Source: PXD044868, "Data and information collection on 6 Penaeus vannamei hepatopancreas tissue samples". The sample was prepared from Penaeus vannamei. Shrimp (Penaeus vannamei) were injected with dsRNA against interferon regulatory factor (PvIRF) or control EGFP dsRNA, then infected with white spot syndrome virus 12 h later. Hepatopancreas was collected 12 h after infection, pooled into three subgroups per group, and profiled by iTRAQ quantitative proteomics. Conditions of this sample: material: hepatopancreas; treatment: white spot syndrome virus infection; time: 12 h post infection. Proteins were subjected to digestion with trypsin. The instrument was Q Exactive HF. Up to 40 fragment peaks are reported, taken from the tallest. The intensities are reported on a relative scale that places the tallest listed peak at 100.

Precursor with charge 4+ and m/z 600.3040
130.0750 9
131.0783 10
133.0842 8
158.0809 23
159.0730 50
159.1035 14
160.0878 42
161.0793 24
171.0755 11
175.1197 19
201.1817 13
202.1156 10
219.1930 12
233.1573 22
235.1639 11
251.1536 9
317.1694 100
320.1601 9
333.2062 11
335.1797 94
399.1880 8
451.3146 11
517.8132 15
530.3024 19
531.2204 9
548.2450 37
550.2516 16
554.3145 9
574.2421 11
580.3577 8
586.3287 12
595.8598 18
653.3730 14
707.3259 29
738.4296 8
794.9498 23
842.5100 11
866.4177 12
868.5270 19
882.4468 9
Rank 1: [iTRAQ8plex]-YFHPLGDDEDEPVEK[iTRAQ8plex]
Match confidence: about even
Explained peaks:
130.0750 9 ?
131.0783 10 ?
133.0842 8 ?
158.0809 23 ?
159.0730 50 ?
159.1035 14 ?
160.0878 42 ?
161.0793 24 ?
171.0755 11 ?
175.1197 19 ?
201.1817 13 ?
202.1156 10 ?
219.1930 12 ?
233.1573 22 ?
235.1639 11 ?
251.1536 9 ?
317.1694 100 ?
320.1601 9 ?
333.2062 11 ?
335.1797 94 ?
399.1880 8 ?
451.3146 11 y1
517.8132 15 ?
530.3024 19 ?
531.2204 9 ?
548.2450 37 ?
550.2516 16 ?
554.3145 9 ?
574.2421 11 ?
580.3577 8 y2
586.3287 12 ?
595.8598 18 ?
653.3730 14 ?
707.3259 29 ?
738.4296 8 ?
794.9498 23 ?
842.5100 11 ?
866.4177 12 ?
868.5270 19 ?
882.4468 9 ?